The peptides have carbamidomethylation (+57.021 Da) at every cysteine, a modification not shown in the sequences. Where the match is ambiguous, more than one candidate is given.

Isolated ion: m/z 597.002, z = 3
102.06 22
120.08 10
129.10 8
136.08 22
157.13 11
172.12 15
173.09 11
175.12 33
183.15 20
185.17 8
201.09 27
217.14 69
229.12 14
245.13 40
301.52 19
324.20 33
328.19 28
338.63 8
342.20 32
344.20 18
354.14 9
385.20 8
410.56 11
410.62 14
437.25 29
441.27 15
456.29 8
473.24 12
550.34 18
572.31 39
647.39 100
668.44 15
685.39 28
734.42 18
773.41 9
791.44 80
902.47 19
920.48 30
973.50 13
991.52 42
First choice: MIVLDLIAEGSPIYVR (prob. 99%)
Mods: none; Calculated mass: 1787.9855 Da; Order taken from the database: M1-I2, L4-D5, Y14-V15
Explained peaks:
102.06 22 immonium E
120.08 10 none
129.10 8 none
136.08 22 immonium Y
157.13 11 none
172.12 15 none
173.09 11 internal-AE-CO
175.12 33 y1
183.15 20 none
185.17 8 none
201.09 27 internal-AE
217.14 69 a2
229.12 14 internal-LD
245.13 40 b2
301.52 19 none
324.20 33 y5 2+
328.19 28 internal-VLD
338.63 8 none
342.20 32 internal-LDL
344.20 18 b3
354.14 9 none
385.20 8 none
410.56 11 none
410.62 14 none
437.25 29 y3
441.27 15 internal-IVLD
456.29 8 none
473.24 12 none
550.34 18 y4
572.31 39 b5
647.39 100 y5
668.44 15 none
685.39 28 b6
734.42 18 y6
773.41 9 none
791.44 80 y7
902.47 19 y8-H2O
920.48 30 y8
973.50 13 none
991.52 42 y9

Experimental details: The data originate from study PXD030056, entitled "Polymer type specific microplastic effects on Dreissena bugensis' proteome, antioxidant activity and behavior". Organism(s): Dreissena rostriformis bugensis. Conditions of this sample: material: digestive gland. Proteins were subjected to digestion with trypsin. Mass spectrometer used: Q Exactive HF-X.